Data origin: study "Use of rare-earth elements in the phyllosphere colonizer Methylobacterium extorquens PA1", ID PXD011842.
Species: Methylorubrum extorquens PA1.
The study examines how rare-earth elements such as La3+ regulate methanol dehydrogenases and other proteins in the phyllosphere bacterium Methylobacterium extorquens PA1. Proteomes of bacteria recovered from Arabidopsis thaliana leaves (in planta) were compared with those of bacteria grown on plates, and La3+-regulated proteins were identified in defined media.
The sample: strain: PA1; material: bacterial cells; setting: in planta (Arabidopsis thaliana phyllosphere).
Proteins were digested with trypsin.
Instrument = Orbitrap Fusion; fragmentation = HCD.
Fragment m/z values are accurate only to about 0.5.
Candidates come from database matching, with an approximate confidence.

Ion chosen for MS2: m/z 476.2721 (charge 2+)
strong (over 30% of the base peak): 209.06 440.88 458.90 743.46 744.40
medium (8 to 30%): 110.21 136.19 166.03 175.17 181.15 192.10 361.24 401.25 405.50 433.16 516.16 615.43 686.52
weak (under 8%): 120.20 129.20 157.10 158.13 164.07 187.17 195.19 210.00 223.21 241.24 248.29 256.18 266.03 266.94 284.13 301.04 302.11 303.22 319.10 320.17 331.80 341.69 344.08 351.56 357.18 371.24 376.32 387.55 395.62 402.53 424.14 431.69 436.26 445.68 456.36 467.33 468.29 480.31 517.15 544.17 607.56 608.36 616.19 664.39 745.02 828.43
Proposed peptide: AHGAVDLLR
ID confidence: firm, 99%
Modified residues: none; Formula: C41H70N14O12; Explained intensity: 54%; Source protein: Transcriptional regulator (BK022_06185, A0A1S1P7Y4); Species: Methylorubrum extorquens
Interpreted peaks: 209.06 -> b2, 440.88 -> y8++, 743.46 -> y7, 744.40 -> y7 iso1, 401.25 -> y3, 181.15 -> a2, 175.17 -> y1, 516.16 -> y4, 615.43 -> y5, 686.52 -> y6, 110.21 -> immonium H, 436.26 -> b5, 266.03 -> b3, 319.10 -> b4-H2O, 158.13 -> y1-NH3, 517.15 -> y4 iso1, 664.39 -> b7, 157.10 -> y1-H2O